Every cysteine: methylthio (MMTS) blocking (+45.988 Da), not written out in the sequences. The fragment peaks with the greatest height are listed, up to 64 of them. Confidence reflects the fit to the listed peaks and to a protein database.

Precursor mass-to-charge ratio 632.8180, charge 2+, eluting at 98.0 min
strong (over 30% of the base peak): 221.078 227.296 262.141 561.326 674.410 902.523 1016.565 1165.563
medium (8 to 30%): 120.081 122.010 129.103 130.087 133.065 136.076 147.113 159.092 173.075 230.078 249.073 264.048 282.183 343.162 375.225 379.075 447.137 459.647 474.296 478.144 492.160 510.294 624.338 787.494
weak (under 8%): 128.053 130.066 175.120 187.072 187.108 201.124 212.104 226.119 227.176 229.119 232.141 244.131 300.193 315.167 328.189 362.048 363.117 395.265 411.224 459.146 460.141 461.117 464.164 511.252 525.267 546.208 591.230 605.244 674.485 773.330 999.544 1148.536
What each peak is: y1 +K at 147.113, y2 +D at 262.141, y3 +I at 375.225, y4 +V at 474.296, y5 +S at 561.326, y6 +L at 674.410, y7 +I at 787.494, y8 +D at 902.523, y9 +N at 1016.565, y10 +C at 1165.563, b2 +VC at 249.073, b3 +N at 363.117, b4 +D at 478.144, b5 +I at 591.230, y1-18 at 129.103, y1-17 at 130.087, y2-18 at 244.131, y9-17 at 999.544, y10-17 at 1148.536, b4-17 at 461.117, b7-18 at 773.330, a2 at 221.078, internal SV at 187.108, internal LS at 201.124, internal IL at 227.176, internal DI at 229.119, internal ND at 230.078, internal CN at 264.048, internal LSV-18 at 282.183, internal LSV at 300.193, internal VID at 328.189, internal NDI at 343.162, internal CND at 379.075, internal CNDI at 492.160
Sequences that fit:
1. VCNDILSVIDK | 99%
Modifications: only the fixed ones
Calculated monoisotopic mass: 1263.6203 Da
Error: +0.9 ppm
Matched intensity: 74%
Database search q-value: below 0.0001
Observed mass: 1263.621 Da
Order not shown by the fragments: none

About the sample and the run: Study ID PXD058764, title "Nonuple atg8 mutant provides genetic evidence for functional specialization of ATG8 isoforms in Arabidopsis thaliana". The sample was taken from Arabidopsis thaliana. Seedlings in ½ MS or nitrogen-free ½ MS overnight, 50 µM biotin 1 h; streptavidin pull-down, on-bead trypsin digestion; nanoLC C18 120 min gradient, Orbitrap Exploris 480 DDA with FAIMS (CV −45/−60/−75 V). The enzyme used for digestion was trypsin. Instrument = Orbitrap Exploris 480; fragmentation = HCD.